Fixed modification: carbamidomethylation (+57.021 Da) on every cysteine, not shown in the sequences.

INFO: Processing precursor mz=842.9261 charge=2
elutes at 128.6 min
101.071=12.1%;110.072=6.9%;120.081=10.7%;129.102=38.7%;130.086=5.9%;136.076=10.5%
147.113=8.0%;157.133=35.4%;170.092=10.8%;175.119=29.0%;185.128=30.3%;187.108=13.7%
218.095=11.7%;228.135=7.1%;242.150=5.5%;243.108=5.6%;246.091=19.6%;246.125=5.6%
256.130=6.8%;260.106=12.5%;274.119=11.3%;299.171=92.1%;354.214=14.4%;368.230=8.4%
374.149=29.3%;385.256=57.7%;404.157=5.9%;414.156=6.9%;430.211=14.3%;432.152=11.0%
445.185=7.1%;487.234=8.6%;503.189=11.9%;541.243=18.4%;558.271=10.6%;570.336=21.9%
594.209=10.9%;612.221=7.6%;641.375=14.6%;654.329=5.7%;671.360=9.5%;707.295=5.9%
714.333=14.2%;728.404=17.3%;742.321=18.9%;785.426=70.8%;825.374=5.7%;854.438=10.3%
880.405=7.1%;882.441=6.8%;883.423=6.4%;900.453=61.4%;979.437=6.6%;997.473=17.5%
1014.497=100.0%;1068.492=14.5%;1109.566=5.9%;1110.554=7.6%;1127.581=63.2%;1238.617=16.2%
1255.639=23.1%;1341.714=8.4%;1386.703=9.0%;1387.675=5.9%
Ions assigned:
175.119	y1
385.256	y3
570.336	y5
641.375	y6
728.404	y7
785.426	y8
900.453	y9
1014.497	y10
1127.581	y11
1255.639	y12
185.128	b2
299.171	b3
430.211	b4
558.271	b5
671.360	b6
368.230	y3-17
882.441	y9-18
883.423	y9-17
997.473	y10-17
1109.566	y11-18
1110.554	y11-17
1238.617	y12-17
541.243	b5-17
654.329	b6-17
157.133	a2
218.095	int. NM-28
228.135	int. IN
242.150	int. QL
246.091	int. NM
260.106	int. MQ
374.149	int. NMQ
487.234	int. INMQ
101.071	imm(Q)
Call: AINMQLNN[+0.9840]GSAGQPIR, high, 99%
Modified residues: deamidation on N8
Precursor mass error: +0.8 ppm
Explained intensity: 73%
Protein match: Spermatogenesis-associated protein 32 (SPATA32, Q96LK8)
Species: Homo sapiens
Residues the ladder does not order: A1-I2, G12-Q13, P14-I15

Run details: The sample is from Homo sapiens. The sample: material: ejaculated spermatozoa. Cleavage enzyme: trypsin. The method of fragmentation was HCD.